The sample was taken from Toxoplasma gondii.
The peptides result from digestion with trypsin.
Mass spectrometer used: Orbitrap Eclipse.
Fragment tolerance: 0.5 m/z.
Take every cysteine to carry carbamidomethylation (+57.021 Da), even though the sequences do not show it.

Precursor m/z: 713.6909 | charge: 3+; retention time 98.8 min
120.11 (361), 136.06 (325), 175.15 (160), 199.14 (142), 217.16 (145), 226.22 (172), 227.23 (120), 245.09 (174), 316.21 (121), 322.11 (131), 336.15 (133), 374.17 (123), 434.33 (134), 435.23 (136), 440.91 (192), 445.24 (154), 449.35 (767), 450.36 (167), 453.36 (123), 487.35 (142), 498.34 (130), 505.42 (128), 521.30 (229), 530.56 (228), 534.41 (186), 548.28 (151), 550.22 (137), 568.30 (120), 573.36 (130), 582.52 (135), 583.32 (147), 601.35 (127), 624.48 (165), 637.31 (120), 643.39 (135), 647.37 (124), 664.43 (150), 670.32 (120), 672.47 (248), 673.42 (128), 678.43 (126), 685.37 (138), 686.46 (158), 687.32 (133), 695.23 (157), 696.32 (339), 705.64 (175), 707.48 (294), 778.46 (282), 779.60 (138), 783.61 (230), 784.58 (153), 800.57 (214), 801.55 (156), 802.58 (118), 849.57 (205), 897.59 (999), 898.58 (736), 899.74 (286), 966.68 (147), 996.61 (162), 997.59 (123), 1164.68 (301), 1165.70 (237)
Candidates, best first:
1. SSQAMLPFLPAFAAADSASTR [99%]
Precursor mass error: +2.0 ppm
Share of listed intensity explained: 27%
Cleavages seen: 9 of 20
Neutral mass: 2138.051 Da
Order taken from the database: S1-M5, L6-L9, A15-D16, A18-R21
Identified fragments:
434.33,y4
521.30,y5
707.48,y7
778.46,y8
849.57,y9
996.61,y10
534.41,y11²⁺
1164.68,y12
505.42,b5
487.35,b5-H2O
601.35,b6-NH3
672.47,b13-H2O²⁺
175.15,b2 or y1
120.11,imm. F
779.60,y8 iso1
997.59,y10 iso1
1165.70,y12 iso1